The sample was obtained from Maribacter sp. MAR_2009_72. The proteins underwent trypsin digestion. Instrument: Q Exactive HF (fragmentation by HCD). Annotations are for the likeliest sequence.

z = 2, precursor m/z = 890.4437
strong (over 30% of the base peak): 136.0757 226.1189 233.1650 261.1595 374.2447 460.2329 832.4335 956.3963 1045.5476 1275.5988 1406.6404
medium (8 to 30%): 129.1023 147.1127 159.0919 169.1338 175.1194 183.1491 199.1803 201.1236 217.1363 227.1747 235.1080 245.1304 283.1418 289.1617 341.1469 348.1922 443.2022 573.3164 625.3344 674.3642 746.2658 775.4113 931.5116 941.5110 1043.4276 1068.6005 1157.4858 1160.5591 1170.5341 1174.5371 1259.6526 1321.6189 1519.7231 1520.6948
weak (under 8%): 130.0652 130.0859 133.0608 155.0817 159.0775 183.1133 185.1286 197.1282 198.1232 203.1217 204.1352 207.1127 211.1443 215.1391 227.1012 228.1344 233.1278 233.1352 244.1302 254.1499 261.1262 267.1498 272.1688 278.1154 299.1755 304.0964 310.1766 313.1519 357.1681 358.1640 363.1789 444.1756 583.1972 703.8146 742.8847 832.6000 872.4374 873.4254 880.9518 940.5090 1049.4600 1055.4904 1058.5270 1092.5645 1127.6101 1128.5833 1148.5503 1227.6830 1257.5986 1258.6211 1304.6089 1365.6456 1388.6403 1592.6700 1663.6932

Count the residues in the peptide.
It has 16 residues.

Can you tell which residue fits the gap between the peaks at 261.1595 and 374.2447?
Gap: 113.0852 | Match: leucine or isoleucine (L/I) | Residue mass: 113.0841

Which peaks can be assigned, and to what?
175.1194: y(1)+ | 363.1789: y(3)+ | 460.2329: y(4)+ | 573.3164: y(5)+ | 674.3642: y(6)+ | 775.4113: y(7)+ | 832.4335: y(8)+ | 1045.5476: y(10)+ | 1275.5988: y(12)+ | 1406.6404: y(13)+ | 1519.7231: y(14)+ | 261.1595: b(2)+ | 374.2447: b(3)+ | 443.2022: y(4)-NH3+ | 1257.5986: y(12)-H2O+ | 1388.6403: y(13)-H2O+ | 233.1650: a(2)+ | 155.0817: int(PG) | 159.0775: int(GT) | 183.1491: int(IP-CO) | 197.1282: int(TI-H2O) | 199.1803: int(IL-CO) | 211.1443: int(IP) | 215.1391: int(TI) | 217.1363: int(LM-CO) | 227.1747: int(IL) | 245.1304: int(LM) | 444.1756: int(N(+0.98)DNV)

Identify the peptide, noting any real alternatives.
1) FILMN(+0.98)DNVGTTIPGMR | confident, 99%

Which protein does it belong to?
Predicted oxidoreductase (SAMN05192545_2615, A0ABY0UQG2, Maribacter dokdonensis), residues 269 to 284; the same sequence is also encoded elsewhere (other genes: 1).

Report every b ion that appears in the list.
b2 and b3.

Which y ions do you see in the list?
y1, y3, y4, y5, y6, y7, y8, y10, y12, y13 and y14.